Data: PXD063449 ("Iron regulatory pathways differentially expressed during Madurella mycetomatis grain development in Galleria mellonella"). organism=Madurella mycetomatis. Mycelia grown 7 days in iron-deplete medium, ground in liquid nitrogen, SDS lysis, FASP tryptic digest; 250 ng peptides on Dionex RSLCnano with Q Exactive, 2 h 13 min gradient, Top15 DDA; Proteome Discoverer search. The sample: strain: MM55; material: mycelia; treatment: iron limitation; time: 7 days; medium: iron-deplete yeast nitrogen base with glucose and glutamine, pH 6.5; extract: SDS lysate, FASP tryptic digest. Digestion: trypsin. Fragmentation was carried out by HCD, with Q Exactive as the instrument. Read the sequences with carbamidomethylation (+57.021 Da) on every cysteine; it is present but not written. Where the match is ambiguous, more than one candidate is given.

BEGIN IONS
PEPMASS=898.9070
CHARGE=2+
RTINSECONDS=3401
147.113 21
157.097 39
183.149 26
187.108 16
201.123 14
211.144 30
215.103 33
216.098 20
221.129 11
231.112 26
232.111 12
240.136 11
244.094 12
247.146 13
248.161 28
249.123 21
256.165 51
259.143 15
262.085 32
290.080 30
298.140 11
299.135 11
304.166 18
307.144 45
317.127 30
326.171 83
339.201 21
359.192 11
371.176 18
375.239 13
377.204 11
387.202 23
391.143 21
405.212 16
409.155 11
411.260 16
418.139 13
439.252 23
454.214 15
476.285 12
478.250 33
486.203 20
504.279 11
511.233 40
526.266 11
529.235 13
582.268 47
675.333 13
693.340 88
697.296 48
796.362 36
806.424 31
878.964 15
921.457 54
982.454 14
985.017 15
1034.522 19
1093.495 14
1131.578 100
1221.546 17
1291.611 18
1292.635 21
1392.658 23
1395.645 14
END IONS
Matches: {"VGICEQQWVDAGFCK": 0.99}
Monoisotopic mass: 1795.8022 Da
Mass error: -1.5 ppm
Explained intensity: 22%
Bonds covered: 9 of 14
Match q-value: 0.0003
From protein: Membrane protein PTM1 (MMYC01_204298, A0A175W7P1)
Position in protein: 93-107
Neutral mass: 1795.799 Da
Order taken from the database: V1-G2, I3-Q7
Ions assigned: [(697.296, "y6"), (582.268, "y5"), (307.144, "y2"), (511.233, "y4"), (157.097, "b2"), (796.362, "y7"), (147.113, "y1"), (1221.546, "y10-NH3"), (454.214, "y3"), (982.454, "y8"), (418.139, "int(CEQ)"), (244.094, "int(DAG)")]
Probable co-eluting peptide: VGVFTCPIDISQTETK, charge 2, m/z 897.95; its peaks: y2 248.161, b3 256.165, y3 377.204, y4 478.250, b5 504.279, y6 693.340, y7 806.424, y8 921.457